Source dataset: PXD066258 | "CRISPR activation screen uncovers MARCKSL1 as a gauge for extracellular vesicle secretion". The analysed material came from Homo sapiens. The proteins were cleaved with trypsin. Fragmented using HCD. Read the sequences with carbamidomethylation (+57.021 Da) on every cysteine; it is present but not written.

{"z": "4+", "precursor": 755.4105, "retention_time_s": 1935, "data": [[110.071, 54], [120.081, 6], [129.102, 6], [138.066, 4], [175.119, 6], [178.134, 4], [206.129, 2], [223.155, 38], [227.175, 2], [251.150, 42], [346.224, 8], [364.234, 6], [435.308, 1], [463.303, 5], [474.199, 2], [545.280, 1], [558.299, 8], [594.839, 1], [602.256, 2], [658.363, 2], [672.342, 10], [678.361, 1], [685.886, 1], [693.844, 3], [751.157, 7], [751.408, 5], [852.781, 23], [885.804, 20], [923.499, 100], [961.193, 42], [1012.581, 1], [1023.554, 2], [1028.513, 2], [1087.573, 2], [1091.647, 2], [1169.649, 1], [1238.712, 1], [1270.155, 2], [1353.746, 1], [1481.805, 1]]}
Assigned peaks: y1 = 175.119, y4 = 545.280, y5 = 658.363, y11^2 = 678.361, y18^2 = 1087.573, y21^3 = 852.781, y22^3 = 885.804, y23^3 = 923.499, y24^3 = 961.193, b2 = 251.150, b3 = 364.234, b4 = 463.303, b10^2 = 594.839, y21-NH3^2 = 1270.155, b3-H2O = 346.224, a2 = 223.155, a4 = 435.308, p-NH3^4 = 751.157, internal-LL = 227.175, immonium H = 110.071, immonium F = 120.081, p-NH3^4 iso1 = 751.408
What it could be:
- HLLVPERETLFNTLANNREIINQQR | 0.90
Elemental formula: C131H216N42O40
Calculated mass: 3017.6159 Da
Backbone bonds with an ion: 10 of 24
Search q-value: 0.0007
Source protein: Nuclear pore complex protein Nup214 (NUP214, P35658)
Neutral mass: 3017.613 Da
Residues the ladder does not order: P5-R7, E8-L10, F11-L14, A15-I20, N22-Q24